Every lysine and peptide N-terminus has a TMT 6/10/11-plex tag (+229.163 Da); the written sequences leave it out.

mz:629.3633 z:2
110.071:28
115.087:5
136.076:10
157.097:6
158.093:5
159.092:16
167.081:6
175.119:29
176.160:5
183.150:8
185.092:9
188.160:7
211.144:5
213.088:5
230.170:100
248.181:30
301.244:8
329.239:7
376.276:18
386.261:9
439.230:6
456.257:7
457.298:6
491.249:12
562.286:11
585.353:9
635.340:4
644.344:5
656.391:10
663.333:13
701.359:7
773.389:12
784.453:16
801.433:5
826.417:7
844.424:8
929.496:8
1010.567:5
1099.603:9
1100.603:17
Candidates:
#1 VQQAQWLR, probable
Modifications: only the fixed ones | Chemical formula: C54[13C]4H93N16[15N]O14 | Precursor mass error: -5.7 ppm | Intensity explained: 45% | Bonds covered: 6 of 7 | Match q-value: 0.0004 | Precursor neutral mass: 1256.712 Da | Residues whose order the peaks leave open: W6-L7
Assigned peaks:
ion	m/z
y1	175.12
y6	801.43
y7	929.50
b1	329.24
b2	457.30
b3	585.35
b4	656.39
b5	784.45
y1-17	158.09
a1	301.24
immonium W	159.09
intact tag	230.17

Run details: Biological source: Homo sapiens. The sample: strain: HUDEP2; material: cells; mixed conditions: wild type and HBB knockout. Digestion of the proteins employed trypsin. The spectra come from LTQ Orbitrap, and fragmentation was by HCD.